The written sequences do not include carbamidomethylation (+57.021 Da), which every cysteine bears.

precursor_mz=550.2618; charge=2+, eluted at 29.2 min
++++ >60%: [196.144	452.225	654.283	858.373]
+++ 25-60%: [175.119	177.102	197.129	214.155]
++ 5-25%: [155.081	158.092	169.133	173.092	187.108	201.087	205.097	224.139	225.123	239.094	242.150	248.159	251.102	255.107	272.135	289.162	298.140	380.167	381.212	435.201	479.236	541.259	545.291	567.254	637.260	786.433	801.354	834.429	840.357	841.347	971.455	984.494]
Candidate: QIGFSDYNR
Confidence: 99%
Modifications: none; Chemical formula: C48H70N14O16; Calculated mass: 1098.5094 Da; Precursor error: -0.3 ppm; Bond coverage: 8 of 8; Protein's organism: Madurella mycetomatis; Precursor neutral mass: 1098.509 Da; Order taken from the database: none
Peaks accounted for: 158.092 -> y1-NH3 | 175.119 -> y1 | 177.102 -> GF-CO internal | 205.097 -> GF internal | 214.155 -> a2 | 224.139 -> b2-H2O | 225.123 -> b2-NH3 | 242.150 -> b2 | 272.135 -> y2-NH3 | 289.162 -> y2 | 435.201 -> y3-NH3 | 452.225 -> y3 | 541.259 -> precursor-H2O 2+ | 567.254 -> y4 | 637.260 -> y5-NH3 | 654.283 -> y5 | 801.354 -> y6 | 840.357 -> y7-H2O | 841.347 -> y7-NH3 | 858.373 -> y7 | 971.455 -> y8

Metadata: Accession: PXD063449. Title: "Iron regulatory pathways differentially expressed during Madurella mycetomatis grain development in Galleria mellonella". Species sampled: Madurella mycetomatis. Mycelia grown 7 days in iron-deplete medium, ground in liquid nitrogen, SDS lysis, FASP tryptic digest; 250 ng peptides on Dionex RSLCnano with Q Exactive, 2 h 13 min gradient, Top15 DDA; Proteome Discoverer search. Sample conditions: strain: MM55; material: mycelia; treatment: iron limitation; time: 7 days; medium: iron-deplete yeast nitrogen base with glucose and glutamine, pH 6.5; extract: SDS lysate, FASP tryptic digest. Proteolytic enzyme: trypsin. Peptides were fragmented with HCD and the spectra were recorded on Q Exactive.